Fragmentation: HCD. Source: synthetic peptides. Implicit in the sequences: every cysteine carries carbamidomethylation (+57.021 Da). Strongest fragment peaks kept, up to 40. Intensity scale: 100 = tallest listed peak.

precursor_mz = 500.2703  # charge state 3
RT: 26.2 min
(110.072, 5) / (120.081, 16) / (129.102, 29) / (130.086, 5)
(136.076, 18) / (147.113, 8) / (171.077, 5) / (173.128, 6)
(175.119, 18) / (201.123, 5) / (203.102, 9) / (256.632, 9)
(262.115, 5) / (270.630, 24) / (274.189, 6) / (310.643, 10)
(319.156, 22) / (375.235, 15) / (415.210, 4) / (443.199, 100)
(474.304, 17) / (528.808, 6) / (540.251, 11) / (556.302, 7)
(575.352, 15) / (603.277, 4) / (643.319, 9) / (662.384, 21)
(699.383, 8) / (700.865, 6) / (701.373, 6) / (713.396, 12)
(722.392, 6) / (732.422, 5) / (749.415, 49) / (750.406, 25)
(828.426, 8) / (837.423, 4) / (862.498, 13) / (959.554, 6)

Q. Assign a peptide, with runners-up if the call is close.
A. {"DRGNPPLSSTVTVR": "near certain"}

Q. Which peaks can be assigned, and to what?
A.
y(1)+ 175.119
y(2)+ 274.189
y(3)+ 375.235
y(4)+ 474.304
y(5)+ 575.352
y(6)+ 662.384
y(7)+ 749.415
y(8)+ 862.498
y(9)+ 959.554
y(10)++ 528.808
b(4)+ 443.199
b(5)+ 540.251
b(5)++ 270.630
b(6)++ 319.156
b(8)+ 837.423
b(5)-NH3++ 262.115
b(6)-NH3++ 310.643
int LS-CO 173.128
int LS 201.123

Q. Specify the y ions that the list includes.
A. y1, y2, y3, y4, y5, y6, y7, y8, y9 and y10.

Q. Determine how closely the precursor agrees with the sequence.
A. A theoretical m/z of 500.2706 puts the error at -0.6 ppm.

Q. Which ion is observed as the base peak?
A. The identity of the m/z 443.199 peak is b(4)+: the first 4 residues (DRGN), charge 1+.

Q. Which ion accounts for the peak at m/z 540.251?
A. The peak at m/z 540.251 is assigned to b(5)+, which represents the first 5 residues (DRGNP), charge 1+.